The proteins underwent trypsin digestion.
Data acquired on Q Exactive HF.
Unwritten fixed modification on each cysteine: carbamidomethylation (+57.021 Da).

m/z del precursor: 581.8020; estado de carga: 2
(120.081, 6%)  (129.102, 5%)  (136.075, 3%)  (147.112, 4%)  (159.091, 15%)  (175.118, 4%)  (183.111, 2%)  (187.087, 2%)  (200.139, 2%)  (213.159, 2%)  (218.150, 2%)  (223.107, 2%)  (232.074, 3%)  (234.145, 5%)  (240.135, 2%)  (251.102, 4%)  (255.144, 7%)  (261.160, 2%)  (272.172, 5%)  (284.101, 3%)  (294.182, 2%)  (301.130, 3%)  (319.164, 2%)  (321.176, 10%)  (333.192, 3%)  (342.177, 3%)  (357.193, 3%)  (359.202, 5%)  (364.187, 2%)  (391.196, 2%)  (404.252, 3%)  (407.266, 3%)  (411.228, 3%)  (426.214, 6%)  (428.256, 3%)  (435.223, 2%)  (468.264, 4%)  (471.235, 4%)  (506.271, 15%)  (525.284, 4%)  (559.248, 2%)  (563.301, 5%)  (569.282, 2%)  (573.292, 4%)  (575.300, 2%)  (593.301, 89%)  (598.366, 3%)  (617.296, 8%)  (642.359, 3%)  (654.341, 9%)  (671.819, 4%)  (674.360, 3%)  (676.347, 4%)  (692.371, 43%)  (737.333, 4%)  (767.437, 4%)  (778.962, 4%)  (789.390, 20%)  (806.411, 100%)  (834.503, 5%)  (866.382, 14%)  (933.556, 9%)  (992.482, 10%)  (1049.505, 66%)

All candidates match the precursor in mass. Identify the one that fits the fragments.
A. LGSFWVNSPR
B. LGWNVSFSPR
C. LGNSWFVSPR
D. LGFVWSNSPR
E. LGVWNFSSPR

Result: B, LGWNVSFSPR.

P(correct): 99%
Fragment matches: y1 (175.118), y2 (272.172), y3 (359.202), y4 (506.271), y5 (593.301), y6 (692.371), y7 (806.411), y8 (992.482), y9 (1049.505), b3 (357.193), b4 (471.235), y2-NH3 (255.144), y3-NH3 (342.177), y6-H2O (674.360), y7-NH3 (789.390), prec-NH3²⁺ (573.292), internal WN (301.130), F immonium (120.081), W immonium (159.091)